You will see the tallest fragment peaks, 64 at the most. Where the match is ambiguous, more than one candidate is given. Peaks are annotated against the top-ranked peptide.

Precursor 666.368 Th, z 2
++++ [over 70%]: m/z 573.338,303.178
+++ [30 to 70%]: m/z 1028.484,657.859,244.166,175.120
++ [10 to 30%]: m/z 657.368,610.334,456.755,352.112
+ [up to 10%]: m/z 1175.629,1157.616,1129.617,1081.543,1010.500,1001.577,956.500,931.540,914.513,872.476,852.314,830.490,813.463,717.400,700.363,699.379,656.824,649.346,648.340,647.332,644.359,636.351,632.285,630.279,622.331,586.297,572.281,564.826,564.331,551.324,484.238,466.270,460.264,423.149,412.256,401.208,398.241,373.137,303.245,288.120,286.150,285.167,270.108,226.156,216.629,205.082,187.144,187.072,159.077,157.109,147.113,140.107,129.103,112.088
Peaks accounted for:
175.120  y1
460.264  y3
717.400  y5
830.490  y6
931.540  y7
466.270  y7^2
573.338  y9^2
187.072  b2
288.120  b3
401.208  b4
872.476  b8
1157.616  b10
157.109  y1-H2O
286.150  y2-H2O
572.281  y4-NH3
813.463  y6-NH3
914.513  y7-NH3
564.331  y9-H2O^2
564.826  y9-NH3^2
622.331  y10-NH3^2
270.108  b3-H2O
484.238  b5-H2O
159.077  a2
657.368  parent-H2O^2
657.859  parent-NH3^2
112.088  Imm-R-NH3
Likeliest peptide: ADTLTLKERER
Match confidence: 0.99
Alternatives: -
Formula: C55H98N18O20 | Theoretical neutral mass: 1330.7205 Da | Share of listed intensity explained: 40% | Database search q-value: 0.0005 | Protein's organism: Homo sapiens | Precursor neutral mass: 1330.721 Da | Residues whose order the peaks leave open: A1-D2, K7-E8, R9-E10

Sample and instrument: Organism: Homo sapiens. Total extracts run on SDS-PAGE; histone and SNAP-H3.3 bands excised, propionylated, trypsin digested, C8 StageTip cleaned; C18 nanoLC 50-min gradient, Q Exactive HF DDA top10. Experimental condition: strain: U2OS; material: cells (histone gel bands from total extract). Digested with trypsin. The instrument was Q Exactive HF, and the fragmentation method was HCD.